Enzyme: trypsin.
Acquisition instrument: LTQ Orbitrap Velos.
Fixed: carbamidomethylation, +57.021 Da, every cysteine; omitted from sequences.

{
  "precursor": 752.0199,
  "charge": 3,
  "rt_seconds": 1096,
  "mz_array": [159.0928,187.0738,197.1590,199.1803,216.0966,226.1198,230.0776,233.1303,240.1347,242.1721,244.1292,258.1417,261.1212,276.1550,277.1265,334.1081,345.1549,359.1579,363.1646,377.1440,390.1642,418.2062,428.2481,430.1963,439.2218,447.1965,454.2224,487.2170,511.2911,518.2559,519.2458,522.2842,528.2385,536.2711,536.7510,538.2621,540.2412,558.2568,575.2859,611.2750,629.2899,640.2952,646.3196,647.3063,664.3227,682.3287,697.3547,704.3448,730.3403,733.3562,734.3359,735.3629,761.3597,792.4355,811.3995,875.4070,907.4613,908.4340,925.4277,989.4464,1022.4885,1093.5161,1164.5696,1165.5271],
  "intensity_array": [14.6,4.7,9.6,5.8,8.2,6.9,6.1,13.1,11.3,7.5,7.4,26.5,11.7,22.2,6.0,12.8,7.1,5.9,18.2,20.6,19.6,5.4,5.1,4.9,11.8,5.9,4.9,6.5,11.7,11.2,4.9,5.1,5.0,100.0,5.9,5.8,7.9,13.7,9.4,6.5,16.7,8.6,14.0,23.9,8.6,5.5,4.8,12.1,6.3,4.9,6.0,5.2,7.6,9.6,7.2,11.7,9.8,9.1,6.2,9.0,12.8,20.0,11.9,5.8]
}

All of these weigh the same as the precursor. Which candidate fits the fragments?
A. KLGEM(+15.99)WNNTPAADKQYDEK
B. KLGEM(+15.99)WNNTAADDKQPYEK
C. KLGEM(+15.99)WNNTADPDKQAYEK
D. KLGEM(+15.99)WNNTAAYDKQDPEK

B fits best.

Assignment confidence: 99%
Matched peaks: y2 276.1550 | y3 439.2218 | y4 536.2711 | y5 664.3227 | y6 792.4355 | y7 907.4613 | y7^2 454.2224 | y8 1022.4885 | y9 1093.5161 | y10 1164.5696 | b4 428.2481 | b5 575.2859 | b6 761.3597 | b7 875.4070 | b8 989.4464 | b16^2 908.4340 | y2-H2O 258.1417 | y4-H2O 518.2559 | y4-NH3 519.2458 | y5-H2O 646.3196 | y5-NH3 647.3063 | y9-H2O^2 538.2621 | b5-CH4SO 511.2911 | b5-NH3 558.2568 | b9-H2O^2 536.7510 | int. NT 216.0966 | int. QP 226.1198 | int. PY-CO 233.1303 | int. DK 244.1292 | int. PY 261.1212 | int. GEM(+15.99) 334.1081 | int. DDK 359.1579 | int. PYE 390.1642 | int. ADDK 430.1963 | int. DDKQ 487.2170 | Imm-W 159.0928